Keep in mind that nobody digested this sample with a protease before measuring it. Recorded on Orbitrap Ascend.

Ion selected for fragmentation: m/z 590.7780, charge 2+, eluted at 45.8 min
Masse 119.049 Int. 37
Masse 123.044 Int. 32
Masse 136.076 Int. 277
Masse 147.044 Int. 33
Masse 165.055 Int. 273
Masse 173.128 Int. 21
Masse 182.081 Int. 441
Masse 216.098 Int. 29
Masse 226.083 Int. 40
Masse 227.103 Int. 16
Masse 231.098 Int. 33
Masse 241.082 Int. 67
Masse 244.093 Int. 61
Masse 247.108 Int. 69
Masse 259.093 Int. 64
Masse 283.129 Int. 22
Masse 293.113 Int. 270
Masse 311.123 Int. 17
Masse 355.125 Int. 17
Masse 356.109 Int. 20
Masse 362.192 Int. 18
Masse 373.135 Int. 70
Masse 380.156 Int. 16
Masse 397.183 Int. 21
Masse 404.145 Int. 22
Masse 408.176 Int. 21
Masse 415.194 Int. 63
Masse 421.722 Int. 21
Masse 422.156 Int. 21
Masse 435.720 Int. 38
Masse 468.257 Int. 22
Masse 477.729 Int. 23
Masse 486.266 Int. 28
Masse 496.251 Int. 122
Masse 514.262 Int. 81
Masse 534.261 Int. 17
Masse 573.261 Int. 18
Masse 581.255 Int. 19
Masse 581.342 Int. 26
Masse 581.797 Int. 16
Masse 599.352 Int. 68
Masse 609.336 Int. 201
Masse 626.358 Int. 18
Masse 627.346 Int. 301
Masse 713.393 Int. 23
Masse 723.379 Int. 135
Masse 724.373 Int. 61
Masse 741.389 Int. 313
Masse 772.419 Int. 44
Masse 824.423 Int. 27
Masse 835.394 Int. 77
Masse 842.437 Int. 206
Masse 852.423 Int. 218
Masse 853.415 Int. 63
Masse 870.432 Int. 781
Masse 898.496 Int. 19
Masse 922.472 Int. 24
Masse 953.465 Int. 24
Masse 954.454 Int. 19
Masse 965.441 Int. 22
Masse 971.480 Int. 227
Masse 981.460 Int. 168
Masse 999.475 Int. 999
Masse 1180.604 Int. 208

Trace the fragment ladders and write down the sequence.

Neutral precursor mass: 1179.541 Da, from m/z 590.7780 at charge 2+.

y ladder, read from the C-terminal end, beginning with water plus a proton (19.018):
y1 182.081: +163.063 = Y
y2 311.123: +129.042 = E
y(n) 922.472: +611.349 = a stretch that the mass alone does not identify
From the last y ion up to MH+: 258.08 = maybe E + E

b series read N-terminus first; origin at a proton (1.007):
b2 259.093: +258.086 = maybe E + E
b3 415.194: +156.101 = R
b4 514.262: +99.068 = V
b5 627.346: +113.084 = L/I
b6 741.389: +114.043 = N
b7 870.432: +129.043 = E
b8 999.475: +129.043 = E
How far from the last b ion to MH+ minus water? 163.06 = Y

These singly charged ions give only part of the sequence: [258.086]RVLNEEY. I and L are not distinguished.

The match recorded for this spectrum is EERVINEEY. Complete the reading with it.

Gap 258.086 -> EE (258.085)
The peptide's calculated mass is 1179.541 Da.

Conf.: 0.99
Fragment matches: 136.08 = imm Y, 182.08 = y1, 216.10 = internal-NE-CO, 226.08 = internal-NE-H2O, 231.10 = a2, 241.08 = b2-H2O, 244.09 = internal-NE, 259.09 = b2, 293.11 = y2-H2O, 311.12 = y2, 355.13 = internal-NEE-H2O, 362.19 = b6-H2O²⁺, 373.14 = internal-NEE, 397.18 = b3-H2O, 415.19 = b3, 422.16 = y3-H2O, 435.72 = b7²⁺, 486.27 = a4, 496.25 = b4-H2O, 514.26 = b4, 599.35 = a5, 609.34 = b5-H2O, 627.35 = b5, 713.39 = a6, 723.38 = b6-H2O, 741.39 = b6, 842.44 = a7, 852.42 = b7-H2O, 870.43 = b7, 922.47 = y7, 971.48 = a8, 981.46 = b8-H2O, 999.48 = b8